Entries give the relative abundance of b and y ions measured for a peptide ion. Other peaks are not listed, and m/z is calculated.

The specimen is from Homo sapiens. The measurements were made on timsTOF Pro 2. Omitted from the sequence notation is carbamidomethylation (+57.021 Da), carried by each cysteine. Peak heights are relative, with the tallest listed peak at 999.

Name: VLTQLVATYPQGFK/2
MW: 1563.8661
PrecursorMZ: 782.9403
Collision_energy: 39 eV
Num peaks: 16
314.207 811 b3
351.203 309 y3
442.266 744 b4
479.261 587 y4
555.350 519 b5
576.314 784 y5
654.419 999 b6
725.456 318 b7
739.377 417 y6
826.503 443 b8
840.425 403 y7
911.462 766 y8
1010.531 461 y9
1123.615 529 y10
1251.673 694 y11
1352.721 233 y12

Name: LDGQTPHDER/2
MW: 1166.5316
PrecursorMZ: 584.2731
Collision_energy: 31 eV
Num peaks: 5
414.198 999 b4
556.247 654 y4
653.300 954 y5
754.348 663 y6
1054.455 718 y9

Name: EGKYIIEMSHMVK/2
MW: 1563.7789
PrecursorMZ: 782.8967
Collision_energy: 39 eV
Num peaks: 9
478.230 257 b4
591.314 309 b5
601.313 955 y5
704.398 881 b6
732.353 536 y6
833.440 999 b7
861.396 845 y7
974.480 698 y8
1188.572 845 b10

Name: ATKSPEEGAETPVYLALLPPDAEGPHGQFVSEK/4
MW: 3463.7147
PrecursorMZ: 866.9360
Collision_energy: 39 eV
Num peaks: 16
649.317 398 b13^2+
730.849 434 b14^2+
749.352 310 y14^2+
787.391 536 b15^2+
794.404 297 y7
797.878 999 y15^2+
800.378 375 b8
822.909 542 b16^2+
854.420 382 y16^2+
879.451 490 b17^2+
910.963 343 y17^2+
946.481 725 y18^2+
1084.555 268 y20^2+
1085.537 225 y10
1297.627 232 b13
1460.690 215 b14

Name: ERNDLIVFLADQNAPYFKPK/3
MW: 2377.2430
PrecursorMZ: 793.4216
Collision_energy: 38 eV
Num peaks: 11
400.194 819 b3
494.267 999 b8^2+
515.221 751 b4
628.305 769 b5
639.828 124 y11^2+
741.389 639 b6
779.445 800 y6
840.457 701 b7
850.482 366 y7
987.526 434 b8
1286.674 546 b11

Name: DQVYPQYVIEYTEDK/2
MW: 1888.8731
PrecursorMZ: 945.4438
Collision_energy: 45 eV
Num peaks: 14
244.093 531 b2
343.161 999 b3
506.225 601 b4
655.293 269 y5
731.336 302 b6
784.336 302 y6
894.399 206 b7
897.420 329 y7
993.468 315 b8
996.488 339 y8
1287.610 110 y10
1384.663 352 y11
1547.726 249 y12
1646.795 193 y13

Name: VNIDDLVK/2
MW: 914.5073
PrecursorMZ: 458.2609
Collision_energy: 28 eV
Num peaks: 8
214.119 794 b2
359.265 999 y3
474.292 539 y4
557.257 786 b5
589.319 850 y5
670.341 510 b6
702.403 482 y6
816.446 680 y7

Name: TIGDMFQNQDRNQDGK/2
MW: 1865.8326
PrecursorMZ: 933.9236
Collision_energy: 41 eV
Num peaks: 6
319.161 999 y3
518.228 731 b5
561.263 972 y5
717.364 711 y6
793.355 738 b7
832.391 751 y7